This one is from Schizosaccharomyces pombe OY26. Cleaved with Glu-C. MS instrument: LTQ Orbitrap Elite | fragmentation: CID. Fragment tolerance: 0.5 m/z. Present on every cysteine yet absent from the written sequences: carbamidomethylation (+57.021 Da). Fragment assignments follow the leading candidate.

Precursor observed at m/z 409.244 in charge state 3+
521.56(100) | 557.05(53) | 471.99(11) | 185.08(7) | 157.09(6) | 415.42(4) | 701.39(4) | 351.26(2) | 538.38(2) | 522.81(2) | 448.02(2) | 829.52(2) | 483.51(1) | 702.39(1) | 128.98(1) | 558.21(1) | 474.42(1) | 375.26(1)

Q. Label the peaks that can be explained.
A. y(3) (375.26); y(5) (701.39); y(5)(2+) (351.26); y(6) (829.52); y(6)(2+) (415.42); y(7)(2+) (471.99); y(8)(2+) (521.56); y(9)(2+) (557.05); b(2) (185.08); a(2) (157.09); y(5) isotope (702.39)

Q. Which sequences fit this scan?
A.
1. LAVLKYYKVE 0.99

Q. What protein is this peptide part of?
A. Ubiquitin-ribosomal protein eS31A fusion protein (ubi3, P0C016), residues 100 to 109; number of other genes with the same peptide: 1.

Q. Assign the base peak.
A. The peak at m/z 521.56 comes from y(8)(2+), that is, the last 8 residues (VLKYYKVE), charge 2+.

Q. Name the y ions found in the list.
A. y3, y5, y6, y7, y8 and y9.